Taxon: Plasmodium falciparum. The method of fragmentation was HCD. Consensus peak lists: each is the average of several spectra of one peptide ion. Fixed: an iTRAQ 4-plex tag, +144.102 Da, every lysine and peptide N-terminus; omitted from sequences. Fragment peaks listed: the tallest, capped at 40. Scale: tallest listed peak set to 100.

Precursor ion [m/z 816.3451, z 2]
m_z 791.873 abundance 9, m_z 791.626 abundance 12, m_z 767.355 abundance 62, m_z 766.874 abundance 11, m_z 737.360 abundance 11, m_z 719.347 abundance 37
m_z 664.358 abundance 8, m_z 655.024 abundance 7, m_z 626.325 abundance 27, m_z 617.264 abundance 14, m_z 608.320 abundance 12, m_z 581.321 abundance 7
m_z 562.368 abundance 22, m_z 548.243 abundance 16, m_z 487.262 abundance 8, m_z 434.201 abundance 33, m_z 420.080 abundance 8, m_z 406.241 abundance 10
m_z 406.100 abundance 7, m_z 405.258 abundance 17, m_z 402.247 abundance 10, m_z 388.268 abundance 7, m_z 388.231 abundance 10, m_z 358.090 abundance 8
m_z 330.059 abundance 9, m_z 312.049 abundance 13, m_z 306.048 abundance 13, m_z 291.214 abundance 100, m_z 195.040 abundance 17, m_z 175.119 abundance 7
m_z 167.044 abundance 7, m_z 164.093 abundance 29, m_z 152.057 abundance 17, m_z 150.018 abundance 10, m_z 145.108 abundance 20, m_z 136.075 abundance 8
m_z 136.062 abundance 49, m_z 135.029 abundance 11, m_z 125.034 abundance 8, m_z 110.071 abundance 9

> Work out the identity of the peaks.
291.214 y1 +K
406.241 y2 +D
626.325 y4 +GY
434.201 b3 +SSD
548.243 b4 +N
388.231 y2-18
608.320 y4-18
737.360 y5-17
617.264 b5-98
767.355 precursor-98^2
136.075 imm. Y
145.108 intact tag

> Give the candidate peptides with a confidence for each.
SSDNS[Phospho]YQGYDK
Confidence: strong, 95%

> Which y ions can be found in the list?
y1, y2 and y4.